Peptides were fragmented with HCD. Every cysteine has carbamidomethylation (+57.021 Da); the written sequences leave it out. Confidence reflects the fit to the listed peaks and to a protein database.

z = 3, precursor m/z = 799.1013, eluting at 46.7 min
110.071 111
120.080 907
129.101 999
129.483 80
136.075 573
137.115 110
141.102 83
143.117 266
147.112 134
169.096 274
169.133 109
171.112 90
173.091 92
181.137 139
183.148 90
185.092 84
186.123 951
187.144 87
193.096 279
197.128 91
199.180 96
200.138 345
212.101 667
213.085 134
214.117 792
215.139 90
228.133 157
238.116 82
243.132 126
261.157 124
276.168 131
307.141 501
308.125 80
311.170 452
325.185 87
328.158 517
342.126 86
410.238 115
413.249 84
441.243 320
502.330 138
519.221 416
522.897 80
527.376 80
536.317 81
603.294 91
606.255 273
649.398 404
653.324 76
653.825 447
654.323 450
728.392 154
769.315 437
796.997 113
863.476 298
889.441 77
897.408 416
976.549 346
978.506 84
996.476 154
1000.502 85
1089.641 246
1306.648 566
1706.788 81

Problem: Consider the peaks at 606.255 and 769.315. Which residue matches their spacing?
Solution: gap=163.060; residue=tyrosine (Y); residue mass=163.063

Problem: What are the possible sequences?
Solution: NVNIFKFIIPNVVKYSPN(deam)CK
Confidence: high, 99%

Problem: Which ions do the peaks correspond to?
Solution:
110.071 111 unassigned
120.080 907 imm(F)
129.101 999 y1-H2O
129.483 80 unassigned
136.075 573 imm(Y)
137.115 110 unassigned
141.102 83 unassigned
143.117 266 unassigned
147.112 134 y1
169.096 274 unassigned
169.133 109 unassigned
171.112 90 unassigned
173.091 92 unassigned
181.137 139 unassigned
183.148 90 unassigned
185.092 84 int SP
186.123 951 a2
187.144 87 unassigned
193.096 279 unassigned
197.128 91 unassigned
199.180 96 unassigned
200.138 345 int NI-CO
212.101 667 int PN
213.085 134 int PN(deam)
214.117 792 b2
215.139 90 unassigned
228.133 157 int NI
238.116 82 unassigned
243.132 126 unassigned
261.157 124 int IF
276.168 131 int FK
307.141 501 y2
308.125 80 unassigned
311.170 452 int PNV
325.185 87 int IPN
328.158 517 b3
342.126 86 unassigned
410.238 115 int PNVV
413.249 84 a4
441.243 320 b4
502.330 138 unassigned
519.221 416 y4
522.897 80 unassigned
527.376 80 unassigned
536.317 81 b9-H2O 2+
603.294 91 unassigned
606.255 273 y5
649.398 404 unassigned
653.324 76 unassigned
653.825 447 y11 2+
654.323 450 y11 2+ isotope
728.392 154 unassigned
769.315 437 y6
796.997 113 unassigned
863.476 298 b7
889.441 77 unassigned
897.408 416 y7
976.549 346 b8
978.506 84 unassigned
996.476 154 y8
1000.502 85 unassigned
1089.641 246 b9
1306.648 566 y11
1706.788 81 unassigned

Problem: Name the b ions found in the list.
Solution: b2, b3, b4, b7, b8 and b9.